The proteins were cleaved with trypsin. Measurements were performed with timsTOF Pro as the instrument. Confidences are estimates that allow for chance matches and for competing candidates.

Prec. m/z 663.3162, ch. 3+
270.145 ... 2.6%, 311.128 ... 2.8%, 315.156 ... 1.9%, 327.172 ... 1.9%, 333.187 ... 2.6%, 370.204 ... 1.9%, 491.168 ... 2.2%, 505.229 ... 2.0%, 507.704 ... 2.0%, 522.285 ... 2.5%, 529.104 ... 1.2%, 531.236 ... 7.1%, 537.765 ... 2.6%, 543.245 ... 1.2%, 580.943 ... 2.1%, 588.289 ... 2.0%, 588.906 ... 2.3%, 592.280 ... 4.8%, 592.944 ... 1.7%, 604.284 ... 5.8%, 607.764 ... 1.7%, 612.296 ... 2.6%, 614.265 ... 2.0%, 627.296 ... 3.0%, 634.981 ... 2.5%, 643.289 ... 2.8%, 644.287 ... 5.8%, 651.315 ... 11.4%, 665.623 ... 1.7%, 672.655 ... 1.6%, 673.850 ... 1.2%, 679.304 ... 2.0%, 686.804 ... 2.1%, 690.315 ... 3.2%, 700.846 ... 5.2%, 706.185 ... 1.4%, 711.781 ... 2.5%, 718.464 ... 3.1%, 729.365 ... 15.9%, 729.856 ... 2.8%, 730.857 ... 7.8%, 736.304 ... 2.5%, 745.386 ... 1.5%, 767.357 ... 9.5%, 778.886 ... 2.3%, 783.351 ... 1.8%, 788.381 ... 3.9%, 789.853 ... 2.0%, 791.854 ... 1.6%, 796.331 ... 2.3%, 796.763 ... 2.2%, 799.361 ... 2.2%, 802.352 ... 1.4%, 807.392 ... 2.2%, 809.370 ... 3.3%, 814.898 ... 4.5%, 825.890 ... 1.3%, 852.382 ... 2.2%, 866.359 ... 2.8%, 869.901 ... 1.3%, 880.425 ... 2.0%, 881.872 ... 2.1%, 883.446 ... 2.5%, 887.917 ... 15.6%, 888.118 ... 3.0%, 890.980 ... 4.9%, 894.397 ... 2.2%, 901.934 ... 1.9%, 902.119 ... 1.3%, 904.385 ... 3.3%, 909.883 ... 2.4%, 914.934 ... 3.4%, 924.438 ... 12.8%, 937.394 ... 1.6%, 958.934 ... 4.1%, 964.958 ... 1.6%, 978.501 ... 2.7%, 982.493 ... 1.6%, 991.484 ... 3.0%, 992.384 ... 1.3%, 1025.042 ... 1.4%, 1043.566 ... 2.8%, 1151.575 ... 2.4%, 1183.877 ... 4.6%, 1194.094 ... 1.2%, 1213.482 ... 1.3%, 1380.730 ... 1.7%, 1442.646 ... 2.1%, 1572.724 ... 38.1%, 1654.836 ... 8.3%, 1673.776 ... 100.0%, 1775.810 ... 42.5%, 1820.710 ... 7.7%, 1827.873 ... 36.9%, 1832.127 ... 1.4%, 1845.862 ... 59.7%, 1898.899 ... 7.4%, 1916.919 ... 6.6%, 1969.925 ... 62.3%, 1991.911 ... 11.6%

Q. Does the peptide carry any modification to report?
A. Negative.

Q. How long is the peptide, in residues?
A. 19 residues.

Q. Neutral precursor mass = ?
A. That works out to 1986.927 Da: (m/z − 1.00728) × 3.

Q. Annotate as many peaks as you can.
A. y2 (333.19), b6 (531.24), y16³⁺ (592.28), y12²⁺ (700.85), y13²⁺ (729.37), y16²⁺ (887.92), y17-NH3²⁺ (914.93), y8 (978.50), y14 (1572.72), y15 (1673.78), y17-H2O (1827.87), y17 (1845.86), y18-H2O (1898.90), y18 (1916.92)

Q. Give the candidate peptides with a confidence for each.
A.
1. AAATTDGGVEHLVNGFDWK: almost certain